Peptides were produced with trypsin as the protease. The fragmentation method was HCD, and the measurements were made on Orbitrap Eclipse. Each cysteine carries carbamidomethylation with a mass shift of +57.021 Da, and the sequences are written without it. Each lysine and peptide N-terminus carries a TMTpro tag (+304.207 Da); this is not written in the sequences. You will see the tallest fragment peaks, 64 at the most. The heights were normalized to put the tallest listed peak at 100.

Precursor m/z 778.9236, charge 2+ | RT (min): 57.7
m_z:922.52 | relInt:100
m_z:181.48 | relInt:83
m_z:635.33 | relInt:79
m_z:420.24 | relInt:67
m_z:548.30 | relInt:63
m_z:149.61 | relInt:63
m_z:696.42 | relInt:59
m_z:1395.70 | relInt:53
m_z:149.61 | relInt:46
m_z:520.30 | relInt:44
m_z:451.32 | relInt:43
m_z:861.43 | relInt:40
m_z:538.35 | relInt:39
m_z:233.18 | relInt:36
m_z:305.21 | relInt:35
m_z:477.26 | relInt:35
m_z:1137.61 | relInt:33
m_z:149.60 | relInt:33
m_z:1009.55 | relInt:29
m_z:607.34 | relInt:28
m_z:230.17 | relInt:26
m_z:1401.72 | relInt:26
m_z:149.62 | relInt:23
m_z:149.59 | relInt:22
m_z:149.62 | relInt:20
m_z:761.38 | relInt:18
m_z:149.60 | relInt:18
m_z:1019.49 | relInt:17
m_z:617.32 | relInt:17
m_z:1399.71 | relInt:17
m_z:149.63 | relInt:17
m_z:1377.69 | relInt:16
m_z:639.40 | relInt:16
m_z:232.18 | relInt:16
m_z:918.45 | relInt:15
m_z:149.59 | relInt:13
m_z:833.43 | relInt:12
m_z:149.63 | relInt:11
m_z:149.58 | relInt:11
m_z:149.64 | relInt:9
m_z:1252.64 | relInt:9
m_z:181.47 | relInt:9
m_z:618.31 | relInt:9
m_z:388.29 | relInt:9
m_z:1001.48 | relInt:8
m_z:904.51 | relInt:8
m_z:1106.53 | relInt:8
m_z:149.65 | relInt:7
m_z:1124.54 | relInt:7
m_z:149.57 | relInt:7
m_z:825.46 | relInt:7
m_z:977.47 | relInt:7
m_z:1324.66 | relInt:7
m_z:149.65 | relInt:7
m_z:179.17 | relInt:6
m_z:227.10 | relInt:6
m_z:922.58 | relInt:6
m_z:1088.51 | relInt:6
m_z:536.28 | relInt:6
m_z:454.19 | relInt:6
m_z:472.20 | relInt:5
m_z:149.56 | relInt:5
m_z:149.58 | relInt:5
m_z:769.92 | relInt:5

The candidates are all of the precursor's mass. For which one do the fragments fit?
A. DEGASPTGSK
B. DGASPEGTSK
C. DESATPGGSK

Selected: B, DGASPEGTSK.

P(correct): 99%
Matched peaks: [(227.10, "internal PE"), (305.21, "tag ion"), (420.24, "b1"), (451.32, "y1"), (472.20, "internal PEGTS"), (477.26, "b2"), (520.30, "a3"), (538.35, "y2"), (548.30, "b3"), (607.34, "a4"), (617.32, "b4-H2O"), (635.33, "b4"), (639.40, "y3"), (696.42, "y4"), (769.92, "prec-H2O++"), (825.46, "y5"), (833.43, "a6"), (861.43, "b6"), (904.51, "y6-H2O"), (918.45, "b7"), (922.52, "y6"), (1001.48, "b8-H2O"), (1009.55, "y7"), (1019.49, "b8"), (1088.51, "b9-H2O"), (1106.53, "b9"), (1137.61, "y9")]